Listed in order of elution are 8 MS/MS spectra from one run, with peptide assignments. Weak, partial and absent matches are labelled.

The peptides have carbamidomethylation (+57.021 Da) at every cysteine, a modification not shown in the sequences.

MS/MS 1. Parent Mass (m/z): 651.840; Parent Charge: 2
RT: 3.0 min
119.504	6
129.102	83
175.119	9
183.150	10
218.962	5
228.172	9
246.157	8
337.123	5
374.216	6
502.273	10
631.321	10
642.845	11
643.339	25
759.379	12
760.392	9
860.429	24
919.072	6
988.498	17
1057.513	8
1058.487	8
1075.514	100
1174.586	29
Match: KVSQTQEQQAR
Probability: 99%
PTMs: none
Calculated monoisotopic mass: 1301.6688 Da
From protein: Bone marrow stromal antigen 2 (Bst2, Q811A2)
Protein positions: 110-120
Order taken from the database: none
Peak labels: 175.119 is y1, 228.172 is b2, 246.157 is y2, 374.216 is y3, 502.273 is y4, 631.321 is y5, 642.845 is p-H2O²⁺, 643.339 is p-NH3²⁺, 759.379 is y6, 860.429 is y7, 988.498 is y8, 1057.513 is b9, 1058.487 is y9-NH3, 1075.514 is y9, 1174.586 is y10

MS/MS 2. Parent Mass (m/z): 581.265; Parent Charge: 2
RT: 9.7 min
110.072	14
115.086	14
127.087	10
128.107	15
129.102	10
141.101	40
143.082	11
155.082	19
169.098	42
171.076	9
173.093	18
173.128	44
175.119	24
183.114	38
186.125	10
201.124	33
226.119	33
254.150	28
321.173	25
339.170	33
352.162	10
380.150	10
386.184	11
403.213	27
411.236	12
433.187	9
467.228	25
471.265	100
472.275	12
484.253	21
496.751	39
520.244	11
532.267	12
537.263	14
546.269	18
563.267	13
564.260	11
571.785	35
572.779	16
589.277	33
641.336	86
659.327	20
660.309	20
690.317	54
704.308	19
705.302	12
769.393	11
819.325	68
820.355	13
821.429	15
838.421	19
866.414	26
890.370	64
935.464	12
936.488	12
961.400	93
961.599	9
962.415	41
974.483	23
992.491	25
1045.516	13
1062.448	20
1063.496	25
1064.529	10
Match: VTAADDGEPMR
Probability: 99%
PTMs: none
Calculated monoisotopic mass: 1160.5132 Da
From protein: Cartilage intermediate layer protein (Cilp, A0ABK0LIQ2)
Protein positions: 496-506
Order taken from the database: G7-E8, P9-M10
Peak labels: 173.128 is a2, 175.119 is y1, 183.114 is b2-H2O, 201.124 is b2, 254.150 is b3-H2O, 386.184 is y3-NH3, 403.213 is y3, 589.277 is y5, 704.308 is y6, 819.325 is y7, 890.370 is y8, 961.400 is y9, 1062.448 is y10

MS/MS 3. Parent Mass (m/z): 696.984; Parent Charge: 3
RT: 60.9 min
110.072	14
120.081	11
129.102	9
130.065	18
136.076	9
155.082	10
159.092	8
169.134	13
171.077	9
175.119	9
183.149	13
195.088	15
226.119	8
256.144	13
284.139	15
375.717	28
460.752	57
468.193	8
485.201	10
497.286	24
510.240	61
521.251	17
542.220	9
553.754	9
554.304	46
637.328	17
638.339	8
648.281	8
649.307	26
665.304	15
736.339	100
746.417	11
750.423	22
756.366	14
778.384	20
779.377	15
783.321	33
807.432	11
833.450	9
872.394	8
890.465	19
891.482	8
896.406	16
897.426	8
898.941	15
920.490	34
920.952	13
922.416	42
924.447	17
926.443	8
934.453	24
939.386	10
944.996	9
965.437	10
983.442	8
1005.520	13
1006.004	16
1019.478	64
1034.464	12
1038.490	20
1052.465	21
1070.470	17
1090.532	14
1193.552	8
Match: LCGHWEISSPWSQCSVR
Probability: 99%
PTMs: only the fixed ones
Calculated monoisotopic mass: 2087.9306 Da
From protein: ADAMTS-like protein 4 (Adamtsl4, Q4FZU4)
Protein positions: 740-756
Order taken from the database: L1-E6, C14-V16
Peak labels: 110.072 is Imm-H, 159.092 is Imm-W, 175.119 is y1, 510.240 is y8²⁺, 521.251 is y4, 553.754 is y9²⁺, 649.307 is y5, 736.339 is y6, 783.321 is b6, 896.406 is b7, 922.416 is y7, 983.442 is b8, 1019.478 is y8, 1052.465 is b9-H2O, 1070.470 is b9

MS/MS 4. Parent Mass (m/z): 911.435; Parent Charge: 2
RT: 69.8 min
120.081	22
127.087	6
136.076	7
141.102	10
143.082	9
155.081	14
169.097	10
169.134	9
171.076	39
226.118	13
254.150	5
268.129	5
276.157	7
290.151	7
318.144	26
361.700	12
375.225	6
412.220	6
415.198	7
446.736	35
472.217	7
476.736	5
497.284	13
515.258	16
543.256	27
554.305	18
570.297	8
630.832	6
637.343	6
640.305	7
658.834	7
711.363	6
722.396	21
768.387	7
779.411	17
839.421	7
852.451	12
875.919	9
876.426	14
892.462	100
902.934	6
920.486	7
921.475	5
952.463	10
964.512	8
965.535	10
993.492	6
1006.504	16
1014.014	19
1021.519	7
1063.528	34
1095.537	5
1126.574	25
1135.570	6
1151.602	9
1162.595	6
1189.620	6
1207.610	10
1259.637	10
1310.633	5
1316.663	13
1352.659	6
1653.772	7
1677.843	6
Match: APADDGGSWITNYVVEK
Probability: 90%
PTMs: none
Calculated monoisotopic mass: 1820.8581 Da
From protein: Titin (Ttn, A0A8I5ZUN3)
Protein positions: 31071-31087
Order taken from the database: A3-D5, G6-S8, T11-N12, Y13-V14, E16-K17
Peak labels: 136.076 is Imm-Y, 141.102 is a2, 169.097 is b2, 276.157 is y2, 375.225 is y3, 637.343 is y5, 852.451 is y7, 875.919 is y16²⁺, 876.426 is y16²⁺ isotope, 902.934 is p-NH3²⁺, 965.535 is y8, 1151.602 is y9, 1352.659 is y12, 1653.772 is y15

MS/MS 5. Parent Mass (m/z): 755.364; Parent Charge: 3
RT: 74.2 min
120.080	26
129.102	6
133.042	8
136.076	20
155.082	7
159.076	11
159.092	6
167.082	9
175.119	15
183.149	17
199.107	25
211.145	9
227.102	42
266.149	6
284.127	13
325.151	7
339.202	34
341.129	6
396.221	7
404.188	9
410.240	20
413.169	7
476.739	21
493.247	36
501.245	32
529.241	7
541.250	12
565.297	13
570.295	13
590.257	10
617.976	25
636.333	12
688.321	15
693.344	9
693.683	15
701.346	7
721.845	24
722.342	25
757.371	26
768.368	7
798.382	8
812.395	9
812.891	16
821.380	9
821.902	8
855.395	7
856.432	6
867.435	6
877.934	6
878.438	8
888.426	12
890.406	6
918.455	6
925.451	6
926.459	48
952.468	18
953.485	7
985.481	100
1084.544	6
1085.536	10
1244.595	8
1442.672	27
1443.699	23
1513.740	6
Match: DAPEPLQAPTCVPSLFHNDR
Probability: 99%
PTMs: only the fixed ones
Calculated monoisotopic mass: 2263.0692 Da
Order taken from the database: D1-A2, P9-T10, S14-L15, N18-D19
Peak labels: 120.080 is Imm-F, 133.042 is Imm-C(cam), 159.076 is a2, 175.119 is y1, 183.149 is PL-CO internal, 199.107 is PT internal, 211.145 is PL internal, 227.102 is PE internal, 284.127 is b3, 339.202 is PLQ internal, 404.188 is y3, 410.240 is PLQA internal, 413.169 is b4, 493.247 is y8²⁺, 541.250 is y4, 565.297 is PEPLQ internal, 636.333 is PEPLQA internal, 688.321 is y5, 693.344 is y18³⁺, 693.683 is y18³⁺ isotope, 721.845 is y12²⁺, 722.342 is y12²⁺ isotope, 757.371 is y13²⁺, 812.395 is y14-H2O²⁺, 812.891 is y14-NH3²⁺, 821.380 is y14²⁺, 877.934 is y15²⁺, 878.438 is y15²⁺ isotope, 888.426 is y7, 926.459 is y16²⁺, 985.481 is y8, 1084.544 is y9, 1244.595 is y10, 1442.672 is y12, 1513.740 is y13

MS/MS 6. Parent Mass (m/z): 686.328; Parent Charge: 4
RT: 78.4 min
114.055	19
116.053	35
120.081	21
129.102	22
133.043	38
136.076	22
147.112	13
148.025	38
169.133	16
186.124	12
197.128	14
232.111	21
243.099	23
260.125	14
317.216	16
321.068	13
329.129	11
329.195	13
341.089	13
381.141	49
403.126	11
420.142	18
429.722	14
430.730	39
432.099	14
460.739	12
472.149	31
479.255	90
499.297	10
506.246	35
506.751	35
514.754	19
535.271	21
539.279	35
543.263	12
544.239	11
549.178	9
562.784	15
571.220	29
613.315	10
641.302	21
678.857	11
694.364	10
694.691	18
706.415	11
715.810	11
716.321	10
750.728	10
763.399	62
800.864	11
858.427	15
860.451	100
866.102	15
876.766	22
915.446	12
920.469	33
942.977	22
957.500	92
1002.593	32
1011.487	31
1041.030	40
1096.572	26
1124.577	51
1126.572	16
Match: (ac)-AECCVPVCQRPICIPPPYADLGK
Probability: 90%
PTMs: acetylation on the N-terminus
Calculated monoisotopic mass: 2741.2798 Da
From protein: Non-selective voltage-gated ion channel VDAC2 (Vdac2, P81155)
Protein positions: 2-24
Order taken from the database: C4-V5, P6-V7, C8-I14, P17-D20, L21-G22
Peak labels: 114.055 is b1, 129.102 is y1-H2O, 133.043 is Imm-C(cam), 136.076 is Imm-Y, 147.112 is y1, 186.124 is y2-H2O, 243.099 is b2, 317.216 is y3, 403.126 is b3, 430.730 is y8²⁺, 479.255 is y9²⁺, 544.239 is PPYAD internal, 549.178 is ECCV internal, 694.364 is y18³⁺, 763.399 is y7, 860.451 is y8, 942.977 is y16²⁺, 957.500 is y9, 1041.030 is y18²⁺

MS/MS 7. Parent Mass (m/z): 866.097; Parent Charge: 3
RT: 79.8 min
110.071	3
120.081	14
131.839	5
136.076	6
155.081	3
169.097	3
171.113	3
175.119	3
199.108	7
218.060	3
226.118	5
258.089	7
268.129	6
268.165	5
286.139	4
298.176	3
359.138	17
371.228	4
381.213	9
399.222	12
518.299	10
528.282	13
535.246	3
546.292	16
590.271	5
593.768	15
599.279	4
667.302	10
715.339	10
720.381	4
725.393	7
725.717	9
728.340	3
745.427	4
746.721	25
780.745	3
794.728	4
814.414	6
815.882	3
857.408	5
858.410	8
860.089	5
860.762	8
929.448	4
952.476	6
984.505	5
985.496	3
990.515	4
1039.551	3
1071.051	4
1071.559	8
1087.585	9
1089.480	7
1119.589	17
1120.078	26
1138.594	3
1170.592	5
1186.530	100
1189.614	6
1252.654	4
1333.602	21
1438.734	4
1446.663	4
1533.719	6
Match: CPTPPM(ox)MTLISVGGQHQGVFGLPR
Probability: 45%
Other candidates: CPTPPMM(ox)TLISVGGQHQGVFGLPR, probability 45%
Same sequence; the site is what is uncertain.
From protein: Palmitoyl-protein thioesterase 1 (Ppt1, P45479)
Protein positions: 128-151
Peak labels, taking the likeliest candidate: 110.071 is Imm-H, 120.081 is Imm-F, 175.119 is y1, 258.089 is b2, 359.138 is b3, 745.427 is y7, 746.721 is y21³⁺, 860.089 is p-H2O³⁺, 1071.051 is y20²⁺, 1071.559 is y20²⁺ isotope, 1087.585 is y21-CH4SO²⁺, 1119.589 is y21²⁺, 1138.594 is y10, 1252.654 is y12, 1438.734 is y14
Probably co-isolated: TPSLFPCASGAFSSFR [z=2] - 199.108 is b2, 286.139 is b3, 399.222 is b4, 546.292 is b5, 858.410 is y8, 929.448 is y9, 1089.480 is y10, 1186.530 is y11, 1333.602 is y12, 1533.719 is y14

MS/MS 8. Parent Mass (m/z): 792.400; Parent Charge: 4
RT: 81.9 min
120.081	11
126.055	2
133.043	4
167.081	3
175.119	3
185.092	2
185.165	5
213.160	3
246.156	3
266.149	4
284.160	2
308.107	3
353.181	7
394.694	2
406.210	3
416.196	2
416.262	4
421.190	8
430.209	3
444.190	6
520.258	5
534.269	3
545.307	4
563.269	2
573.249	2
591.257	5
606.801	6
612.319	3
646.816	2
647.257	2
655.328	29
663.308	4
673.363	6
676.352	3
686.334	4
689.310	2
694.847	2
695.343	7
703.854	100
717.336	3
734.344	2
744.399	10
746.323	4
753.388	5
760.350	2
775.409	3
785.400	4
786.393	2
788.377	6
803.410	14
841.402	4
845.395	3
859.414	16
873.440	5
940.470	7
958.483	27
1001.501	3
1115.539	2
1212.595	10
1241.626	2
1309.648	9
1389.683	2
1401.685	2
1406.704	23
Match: VLGGSSSEAAVPSVCFLVPPPNQEAQEAVAR
Probability: 99%
PTMs: only the fixed ones
Calculated monoisotopic mass: 3165.5765 Da
Order taken from the database: V1-L2, G3-E8, P12-V14, C15-L17, A28-V29
Peak labels: 120.081 is Imm-F, 133.043 is Imm-C(cam), 167.081 is PS-H2O internal, 175.119 is y1, 185.092 is PS internal, 185.165 is a2, 213.160 is b2, 246.156 is y2, 266.149 is VPS-H2O internal, 284.160 is VPS internal, 308.107 is CF internal, 406.210 is PPPN internal, 416.262 is y4, 421.190 is CFL internal, 444.190 is PSVC internal, 520.258 is VCFL internal, 534.269 is PPPNQ internal, 545.307 is y5, 591.257 is PSVCF internal, 606.801 is y11²⁺, 646.816 is y12-NH3²⁺, 655.328 is y12²⁺, 663.308 is PPPNQE internal, 673.363 is y6, 694.847 is y13-H2O²⁺, 695.343 is y13-NH3²⁺, 703.854 is y13²⁺, 717.336 is b8, 744.399 is y7, 753.388 is y14²⁺, 788.377 is b9, 841.402 is b10-H2O, 859.414 is b10, 873.440 is y8, 940.470 is b11-H2O, 958.483 is b11, 1001.501 is y9, 1115.539 is y10, 1212.595 is y11, 1241.626 is b14, 1309.648 is y12, 1389.683 is y13-NH3, 1406.704 is y13

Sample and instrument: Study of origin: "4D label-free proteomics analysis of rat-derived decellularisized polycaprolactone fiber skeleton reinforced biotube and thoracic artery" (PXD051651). Species: Rattus norvegicus. Sample details: material: decellularized polycaprolactone fiber reinforced biotube. Cleaved with trypsin. Measured on Orbitrap Fusion (HCD).